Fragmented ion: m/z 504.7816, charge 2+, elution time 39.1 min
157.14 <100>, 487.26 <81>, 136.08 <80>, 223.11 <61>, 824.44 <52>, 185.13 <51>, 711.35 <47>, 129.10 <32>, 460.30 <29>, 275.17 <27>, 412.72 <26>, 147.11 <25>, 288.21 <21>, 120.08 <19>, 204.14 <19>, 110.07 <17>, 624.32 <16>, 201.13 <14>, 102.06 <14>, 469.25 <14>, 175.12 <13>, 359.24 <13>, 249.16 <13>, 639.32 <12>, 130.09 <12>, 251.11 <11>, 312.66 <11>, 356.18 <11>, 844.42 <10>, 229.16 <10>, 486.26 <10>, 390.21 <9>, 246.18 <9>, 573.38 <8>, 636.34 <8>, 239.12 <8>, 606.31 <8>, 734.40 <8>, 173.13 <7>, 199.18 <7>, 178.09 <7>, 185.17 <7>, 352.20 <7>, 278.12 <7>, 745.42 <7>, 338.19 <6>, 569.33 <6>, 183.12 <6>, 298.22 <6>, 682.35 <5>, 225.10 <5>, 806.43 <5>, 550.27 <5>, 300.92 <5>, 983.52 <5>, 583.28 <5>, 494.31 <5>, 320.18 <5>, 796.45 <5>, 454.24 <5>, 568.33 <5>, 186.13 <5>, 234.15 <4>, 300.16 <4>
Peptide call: AIISHPDAGK
Estimated confidence: 0.99
Modifications: none; Chemical formula: C44H73N13O14; Monoisotopic mass: 1007.5400 Da; Explained intensity: 56%; Bonds covered: 7 of 9; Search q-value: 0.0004; Precursor neutral mass: 1007.549 Da; Cleavage: one end was not made by the enzyme; Stretches of unproven order: A1-I2, P6-D7
Identified fragments: 110.07 imm(H), 129.10 y1-H2O, 130.09 y1-NH3, 147.11 y1, 157.14 a2, 173.13 internal IS-CO, 183.12 internal IS-H2O, 185.13 b2, 186.13 y2-H2O, 201.13 internal IS, 204.14 y2, 225.10 internal SH, 275.17 y3, 298.22 b3, 312.66 y6(2+), 320.18 internal ISH-H2O, 338.19 internal ISH, 356.18 y7(2+), 412.72 y8(2+), 487.26 y5, 606.31 y6-H2O, 624.32 y6, 711.35 y7, 734.40 b7, 806.43 y8-H2O, 824.44 y8

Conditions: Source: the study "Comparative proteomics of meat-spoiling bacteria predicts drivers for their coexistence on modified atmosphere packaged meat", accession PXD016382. Sample details: material: bacterial cells; medium: meat simulation medium; time: exponential growth phase. The digest was prepared with trypsin. Instrument: Q Exactive HF-X (fragmentation by HCD).